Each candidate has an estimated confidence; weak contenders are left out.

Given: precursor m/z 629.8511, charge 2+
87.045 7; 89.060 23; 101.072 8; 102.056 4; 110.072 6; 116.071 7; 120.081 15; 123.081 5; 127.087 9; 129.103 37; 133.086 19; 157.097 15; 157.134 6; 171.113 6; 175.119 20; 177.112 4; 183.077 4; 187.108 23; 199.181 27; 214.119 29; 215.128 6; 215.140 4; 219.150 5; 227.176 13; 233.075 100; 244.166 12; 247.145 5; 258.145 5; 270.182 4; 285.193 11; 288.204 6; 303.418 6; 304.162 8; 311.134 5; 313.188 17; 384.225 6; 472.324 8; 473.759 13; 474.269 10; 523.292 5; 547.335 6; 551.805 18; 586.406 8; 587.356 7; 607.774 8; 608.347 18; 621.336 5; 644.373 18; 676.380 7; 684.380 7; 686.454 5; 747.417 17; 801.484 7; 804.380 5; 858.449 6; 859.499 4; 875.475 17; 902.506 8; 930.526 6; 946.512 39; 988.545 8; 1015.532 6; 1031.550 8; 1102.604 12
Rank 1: [Carbamyl]-IGVAQAERFPK
Conf.: highly likely, 85%
Other contenders: none close
Calculated mass: 1257.6830 Da; Error: +3.7 ppm; Explained intensity: 40%; Cleavages seen: 8 of 10; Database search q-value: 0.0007; Protein's organism: Candidatus Nitrospira; Precursor neutral mass: 1257.688 Da; Residues the ladder does not order: R8-F9, P10-K11
Peaks accounted for: imm Q = 101.072, imm E = 102.056, imm F = 120.081, a1 = 129.103, b1 = 157.097, b2 = 214.119, y2 = 244.166, a3 = 285.193, b3 = 313.188, b4 = 384.225, y8(2+) = 473.759, y9(2+) = 523.292, y4 = 547.335, y10(2+) = 551.805, precursor-NH3(2+) = 621.336, y5 = 676.380, y6 = 747.417, y7-NH3 = 858.449, y7 = 875.475, y8 = 946.512, b9 = 1015.532, y10 = 1102.604

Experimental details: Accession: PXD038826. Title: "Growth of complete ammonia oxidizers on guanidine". Sampled organism(s): Candidatus Nitrospira inopinata. The digesting enzyme was trypsin. Fragmentation was carried out by HCD, with Q Exactive HF as the instrument.